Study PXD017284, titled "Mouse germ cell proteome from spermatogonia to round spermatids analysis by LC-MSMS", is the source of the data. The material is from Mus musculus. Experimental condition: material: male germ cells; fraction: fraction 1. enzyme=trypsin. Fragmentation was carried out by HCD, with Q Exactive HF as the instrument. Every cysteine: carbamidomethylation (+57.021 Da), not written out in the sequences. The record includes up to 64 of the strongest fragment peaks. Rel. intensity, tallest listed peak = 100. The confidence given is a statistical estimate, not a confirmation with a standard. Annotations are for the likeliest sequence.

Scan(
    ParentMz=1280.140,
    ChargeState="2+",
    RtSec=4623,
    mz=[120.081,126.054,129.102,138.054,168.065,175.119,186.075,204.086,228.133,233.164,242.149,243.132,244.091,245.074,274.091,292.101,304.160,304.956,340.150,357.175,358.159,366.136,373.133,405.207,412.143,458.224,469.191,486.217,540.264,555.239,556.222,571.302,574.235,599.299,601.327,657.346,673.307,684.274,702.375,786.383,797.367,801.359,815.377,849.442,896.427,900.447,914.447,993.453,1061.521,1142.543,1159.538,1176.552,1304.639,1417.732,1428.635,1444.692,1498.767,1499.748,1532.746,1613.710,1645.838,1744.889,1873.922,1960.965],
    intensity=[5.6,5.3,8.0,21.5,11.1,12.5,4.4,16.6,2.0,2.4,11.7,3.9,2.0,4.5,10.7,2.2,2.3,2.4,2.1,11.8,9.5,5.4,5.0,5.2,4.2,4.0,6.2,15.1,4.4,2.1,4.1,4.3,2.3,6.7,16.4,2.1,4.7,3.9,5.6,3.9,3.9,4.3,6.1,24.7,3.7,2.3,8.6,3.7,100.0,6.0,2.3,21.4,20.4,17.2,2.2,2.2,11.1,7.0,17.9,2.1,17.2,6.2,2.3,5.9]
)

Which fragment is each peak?
y1+	175.119
y2+	304.160
y3+	405.207
y5+	601.327
y6+	702.375
y7+	849.442
y9+	1061.521
y10+	1176.552
y11+	1304.639
y12+	1417.732
y13+	1532.746
y14+	1645.838
y15+	1744.889
y16+	1873.922
y17+	1960.965
b2+	242.149
b3+	357.175
b4+	486.217
b5+	599.299
b7+	815.377
b8+	914.447
b10+	1142.543
b13+	1498.767
b3-NH3+	340.150
b4-NH3+	469.191
b7-H2O+	797.367
b8-H2O+	896.427
a4+	458.224
a5+	571.302
internal-EL	243.132
internal-QD	244.091
internal-DE	245.074
internal-DEL	358.159
internal-QDE	373.133
imm. F	120.081

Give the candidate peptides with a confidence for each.
LQDELSEVIDIKDPDFTPVTER
Confidence: 99%